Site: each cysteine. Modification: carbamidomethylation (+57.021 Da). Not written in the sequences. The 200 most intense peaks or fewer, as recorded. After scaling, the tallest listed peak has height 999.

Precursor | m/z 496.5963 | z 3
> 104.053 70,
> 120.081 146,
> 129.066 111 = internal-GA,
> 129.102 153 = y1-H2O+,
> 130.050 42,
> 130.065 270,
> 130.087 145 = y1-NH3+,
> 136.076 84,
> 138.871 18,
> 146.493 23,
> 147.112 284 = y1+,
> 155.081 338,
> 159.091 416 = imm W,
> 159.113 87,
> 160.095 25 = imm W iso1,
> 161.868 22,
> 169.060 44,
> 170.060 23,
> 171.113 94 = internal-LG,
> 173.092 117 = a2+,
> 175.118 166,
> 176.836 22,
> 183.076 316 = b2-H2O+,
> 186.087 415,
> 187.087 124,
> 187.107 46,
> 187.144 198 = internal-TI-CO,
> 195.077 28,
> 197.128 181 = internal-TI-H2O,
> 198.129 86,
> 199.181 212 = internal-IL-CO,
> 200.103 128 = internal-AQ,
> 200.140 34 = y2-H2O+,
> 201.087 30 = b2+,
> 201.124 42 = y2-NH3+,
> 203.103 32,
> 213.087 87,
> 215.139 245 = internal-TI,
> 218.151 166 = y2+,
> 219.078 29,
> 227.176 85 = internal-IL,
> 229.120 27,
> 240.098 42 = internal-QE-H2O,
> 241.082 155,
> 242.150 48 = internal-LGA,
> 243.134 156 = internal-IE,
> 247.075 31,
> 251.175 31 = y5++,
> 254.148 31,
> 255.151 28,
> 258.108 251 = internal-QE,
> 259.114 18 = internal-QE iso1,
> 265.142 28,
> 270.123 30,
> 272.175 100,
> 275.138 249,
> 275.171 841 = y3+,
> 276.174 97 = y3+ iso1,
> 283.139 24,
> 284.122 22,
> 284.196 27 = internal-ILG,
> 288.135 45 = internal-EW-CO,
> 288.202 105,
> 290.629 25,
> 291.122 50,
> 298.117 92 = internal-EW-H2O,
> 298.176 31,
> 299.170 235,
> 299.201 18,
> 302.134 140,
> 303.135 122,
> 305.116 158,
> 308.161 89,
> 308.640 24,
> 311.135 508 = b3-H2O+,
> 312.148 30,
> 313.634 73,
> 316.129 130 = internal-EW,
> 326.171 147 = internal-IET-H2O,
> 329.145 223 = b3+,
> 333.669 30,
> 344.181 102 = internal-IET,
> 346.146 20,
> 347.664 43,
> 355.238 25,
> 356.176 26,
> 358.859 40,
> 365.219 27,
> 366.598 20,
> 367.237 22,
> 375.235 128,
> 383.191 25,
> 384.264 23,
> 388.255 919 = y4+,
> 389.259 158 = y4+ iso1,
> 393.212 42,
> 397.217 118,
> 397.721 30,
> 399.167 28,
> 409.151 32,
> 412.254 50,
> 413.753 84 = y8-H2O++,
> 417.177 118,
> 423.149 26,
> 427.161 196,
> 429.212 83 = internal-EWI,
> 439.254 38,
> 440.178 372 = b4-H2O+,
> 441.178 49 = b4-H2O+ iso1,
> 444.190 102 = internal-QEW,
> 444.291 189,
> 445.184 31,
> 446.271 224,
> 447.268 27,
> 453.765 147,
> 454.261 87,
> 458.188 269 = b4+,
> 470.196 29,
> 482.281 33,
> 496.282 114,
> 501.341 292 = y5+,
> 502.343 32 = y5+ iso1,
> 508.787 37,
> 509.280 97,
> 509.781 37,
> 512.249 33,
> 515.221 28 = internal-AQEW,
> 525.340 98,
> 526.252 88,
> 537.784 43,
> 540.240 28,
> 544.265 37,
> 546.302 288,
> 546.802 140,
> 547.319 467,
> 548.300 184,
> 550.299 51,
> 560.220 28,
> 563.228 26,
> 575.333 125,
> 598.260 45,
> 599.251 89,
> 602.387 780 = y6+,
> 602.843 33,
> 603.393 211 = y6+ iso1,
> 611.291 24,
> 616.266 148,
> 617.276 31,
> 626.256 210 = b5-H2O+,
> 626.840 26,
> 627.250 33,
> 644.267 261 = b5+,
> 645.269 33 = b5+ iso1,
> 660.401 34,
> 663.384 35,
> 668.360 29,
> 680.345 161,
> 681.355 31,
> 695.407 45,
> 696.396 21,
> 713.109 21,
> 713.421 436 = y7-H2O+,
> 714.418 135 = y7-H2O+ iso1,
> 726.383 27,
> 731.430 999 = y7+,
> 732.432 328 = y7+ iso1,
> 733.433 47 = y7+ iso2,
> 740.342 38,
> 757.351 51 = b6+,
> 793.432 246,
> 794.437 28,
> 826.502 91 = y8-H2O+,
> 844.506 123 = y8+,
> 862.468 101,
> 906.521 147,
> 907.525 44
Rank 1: EAQEWIETILGAK
Certainty: 0.98
Could also be: none
Calculated monoisotopic mass: 1486.7668 Da; Error: +0.2 ppm; Bond coverage: 11 of 12; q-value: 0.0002; From protein: Calponin-homology (CH) domain-containing protein (PSYICH_LOCUS7591, A0A9P0CUG5); Protein positions: 22-34; Protein's organism: Psylliodes chrysocephalus; Measured neutral mass: 1486.767 Da

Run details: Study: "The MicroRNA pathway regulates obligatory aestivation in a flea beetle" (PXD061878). Taxonomy: Psylliodes chrysocephalus. The sample: material: whole body, adult females (pool of 4). Peptides were generated by digestion with trypsin. Measured on Q Exactive (HCD).